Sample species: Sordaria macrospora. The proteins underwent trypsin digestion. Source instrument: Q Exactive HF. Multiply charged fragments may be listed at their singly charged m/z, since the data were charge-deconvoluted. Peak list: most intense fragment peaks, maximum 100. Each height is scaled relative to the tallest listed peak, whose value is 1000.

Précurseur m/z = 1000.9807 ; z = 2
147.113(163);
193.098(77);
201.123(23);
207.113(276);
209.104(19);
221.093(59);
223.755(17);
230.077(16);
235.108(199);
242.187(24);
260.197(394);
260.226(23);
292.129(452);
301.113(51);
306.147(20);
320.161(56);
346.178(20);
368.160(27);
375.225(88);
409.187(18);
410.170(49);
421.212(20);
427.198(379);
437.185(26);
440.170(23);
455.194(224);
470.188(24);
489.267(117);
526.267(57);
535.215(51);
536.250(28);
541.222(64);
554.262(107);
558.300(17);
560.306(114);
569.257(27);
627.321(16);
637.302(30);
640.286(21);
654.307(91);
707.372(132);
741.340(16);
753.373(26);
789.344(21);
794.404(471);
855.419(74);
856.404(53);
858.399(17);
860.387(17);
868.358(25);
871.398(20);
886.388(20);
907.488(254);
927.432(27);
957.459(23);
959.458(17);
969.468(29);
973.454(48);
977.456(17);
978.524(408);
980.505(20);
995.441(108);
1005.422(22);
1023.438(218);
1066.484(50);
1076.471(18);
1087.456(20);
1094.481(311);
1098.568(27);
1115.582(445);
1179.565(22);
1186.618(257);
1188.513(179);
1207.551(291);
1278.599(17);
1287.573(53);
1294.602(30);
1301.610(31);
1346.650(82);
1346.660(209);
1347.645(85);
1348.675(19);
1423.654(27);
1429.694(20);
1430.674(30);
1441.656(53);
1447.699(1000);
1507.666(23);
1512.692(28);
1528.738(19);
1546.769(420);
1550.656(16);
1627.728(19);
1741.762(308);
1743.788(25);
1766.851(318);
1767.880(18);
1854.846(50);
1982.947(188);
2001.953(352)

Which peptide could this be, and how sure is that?
SFGYVTC[Carbamidomethyl]AHAISFANDLK
Estimated probability: 99%
Other contenders: nothing close

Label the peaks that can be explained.
147.113: y1
193.098: int. GY-CO
201.123: int. VT
207.113: a2
209.104: int. AH
221.093: int. GY
230.077: int. ND
235.108: b2
242.187: y2-H2O
260.197: y2
292.129: b3
301.113: int. AND
306.147: int. SFA
320.161: int. GYV
368.160: int. FGY
375.225: y3
421.212: int. GYVT
427.198: a4
437.185: b4-H2O
440.170: int. C[Carbamidomethyl]AHA
455.194: b4
489.267: y4
526.267: a5
536.250: b5-H2O
554.262: b5
558.300: y10++
560.306: y5
637.302: b6-H2O
707.372: y6
794.404: y7
855.419: y15++
868.358: b8-H2O
907.488: y8
957.459: y17++
978.524: y9
995.441: a9
1005.422: b9-H2O
1023.438: b9
1066.484: a10
1076.471: b10-H2O
1094.481: b10
1098.568: y10-NH3
1115.582: y10
1179.565: a11
1186.618: y11
1207.551: b11
1294.602: b12
1346.650: y12
1347.645: y12 13C
1423.654: b13-H2O
1429.694: y13-H2O
1430.674: y13-NH3
1441.656: b13
1447.699: y13
1512.692: b14
1546.769: y14
1741.762: b16
1766.851: y16
1854.846: b17